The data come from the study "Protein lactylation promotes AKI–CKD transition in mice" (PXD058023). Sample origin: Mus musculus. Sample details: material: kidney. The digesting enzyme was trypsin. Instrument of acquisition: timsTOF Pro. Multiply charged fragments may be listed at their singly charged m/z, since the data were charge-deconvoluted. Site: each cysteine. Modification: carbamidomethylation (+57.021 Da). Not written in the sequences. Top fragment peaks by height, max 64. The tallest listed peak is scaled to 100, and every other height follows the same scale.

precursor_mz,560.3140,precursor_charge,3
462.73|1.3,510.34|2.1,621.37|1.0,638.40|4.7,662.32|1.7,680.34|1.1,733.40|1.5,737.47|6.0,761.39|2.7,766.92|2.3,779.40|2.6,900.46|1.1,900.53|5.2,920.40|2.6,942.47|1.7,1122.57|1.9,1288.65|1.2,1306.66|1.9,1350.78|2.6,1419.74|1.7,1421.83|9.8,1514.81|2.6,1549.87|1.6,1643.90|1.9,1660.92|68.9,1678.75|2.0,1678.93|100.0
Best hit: EQAHK[hydroxyisobutyryl]VYVQHLLK [probable]
Mods: hydroxyisobutyrylation on K5
Calculated mass: 1677.9202 Da
Error: -0.0 ppm
Explained intensity: 66%
Backbone bonds with an ion: 11 of 12
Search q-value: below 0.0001
Protein's organism: Mus musculus
Precursor neutral mass: 1677.920 Da
Peak assignments: 462.73: b7-H2O^2 | 510.34: y4 | 621.37: y5-NH3 | 638.40: y5 | 662.32: b5-H2O | 680.34: b5 | 737.47: y6 | 761.39: b6-H2O | 766.92: b12^2 | 779.40: b6 | 900.53: y7 | 942.47: b7 | 1288.65: b10-H2O | 1306.66: b10 | 1350.78: y10 | 1419.74: b11 | 1421.83: y11 | 1514.81: b12-H2O | 1549.87: y12 | 1678.93: precursor